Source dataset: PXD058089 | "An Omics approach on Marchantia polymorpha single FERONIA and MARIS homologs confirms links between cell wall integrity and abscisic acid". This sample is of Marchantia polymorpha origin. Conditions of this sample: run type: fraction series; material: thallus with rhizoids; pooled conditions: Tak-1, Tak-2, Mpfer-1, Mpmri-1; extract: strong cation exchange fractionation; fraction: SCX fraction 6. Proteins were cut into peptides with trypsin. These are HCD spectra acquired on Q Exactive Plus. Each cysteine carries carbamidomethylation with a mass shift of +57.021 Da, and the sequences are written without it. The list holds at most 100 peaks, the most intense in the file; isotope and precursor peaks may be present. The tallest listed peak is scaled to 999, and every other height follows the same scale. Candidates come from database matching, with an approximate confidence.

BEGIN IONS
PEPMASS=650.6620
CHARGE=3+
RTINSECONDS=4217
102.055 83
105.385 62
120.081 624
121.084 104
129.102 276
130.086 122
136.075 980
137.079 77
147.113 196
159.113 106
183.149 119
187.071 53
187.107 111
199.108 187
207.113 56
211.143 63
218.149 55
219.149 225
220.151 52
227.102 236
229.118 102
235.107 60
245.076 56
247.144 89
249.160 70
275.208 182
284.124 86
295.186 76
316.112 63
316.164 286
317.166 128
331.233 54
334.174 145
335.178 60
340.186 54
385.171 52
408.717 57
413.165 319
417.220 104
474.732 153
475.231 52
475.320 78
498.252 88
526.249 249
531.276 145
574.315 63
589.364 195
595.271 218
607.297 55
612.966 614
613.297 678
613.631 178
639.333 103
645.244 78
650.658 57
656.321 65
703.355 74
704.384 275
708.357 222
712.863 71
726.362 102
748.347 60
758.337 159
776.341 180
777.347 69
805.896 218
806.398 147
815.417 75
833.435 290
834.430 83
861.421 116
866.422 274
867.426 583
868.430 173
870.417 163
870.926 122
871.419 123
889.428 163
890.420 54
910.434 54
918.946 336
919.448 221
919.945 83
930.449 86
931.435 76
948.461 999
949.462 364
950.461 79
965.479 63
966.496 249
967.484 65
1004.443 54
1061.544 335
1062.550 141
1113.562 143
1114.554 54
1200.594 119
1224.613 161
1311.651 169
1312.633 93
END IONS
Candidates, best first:
1. IPEGELSYIDEDNSLKK | 0.99
Modified residues: none | Precursor mass error: +0.6 ppm | Backbone bonds with an ion: 14 of 16 | Observed mass: 1948.964 Da
Identified fragments: 102.055 [Imm-E]; 129.102 [y1-H2O]; 130.086 [y1-NH3]; 136.075 [Imm-Y]; 137.079 [Imm-Y isotope]; 147.113 [y1]; 183.149 [a2]; 187.071 [int EG]; 199.108 [int PE-CO]; 211.143 [b2]; 227.102 [int PE]; 229.118 [int ID]; 245.076 [int DE]; 275.208 [y2]; 284.124 [int PEG]; 295.186 [y5^2+]; 316.112 [int EGE]; 340.186 [b3]; 413.165 [int PEGE]; 417.220 [y7^2+]; 474.732 [y8^2+]; 475.231 [y8^2+ isotope]; 475.320 [y4]; 498.252 [a5]; 526.249 [b5]; 531.276 [y9^2+]; 589.364 [y5]; 612.966 [y16^3+]; 613.297 [y16^3+ isotope]; 613.631 [y16^3+ 2nd isotope]; 639.333 [b6]; 650.658 [precursor^3+]; 656.321 [y11^2+]; 704.384 [y6]; 708.357 [b7-H2O]; 712.863 [y12^2+]; 726.362 [b7]; 805.896 [y14^2+]; 806.398 [y14^2+ isotope]; 815.417 [y7-H2O]; 833.435 [y7]; 861.421 [y15-H2O^2+]; 870.417 [y15^2+]; 870.926 [y15^2+ isotope]; 889.428 [b8]; 910.434 [y16-NH3^2+]; 918.946 [y16^2+]; 919.448 [y16^2+ isotope]; 919.945 [y16^2+ 2nd isotope]; 930.449 [y8-H2O]; 931.435 [y8-NH3]; 948.461 [y8]; 949.462 [y8 isotope]; 950.461 [y8 2nd isotope]; 1061.544 [y9]; 1062.550 [y9 isotope]; 1224.613 [y10]; 1311.651 [y11]
Probably co-isolated: VSFVYEQDIAK (2+, m/z 649.83): 187.107 [b2]; 218.149 [y2]; 331.233 [y3]; 334.174 [b3]; 574.315 [y5]; 703.355 [y6]; 866.422 [y7]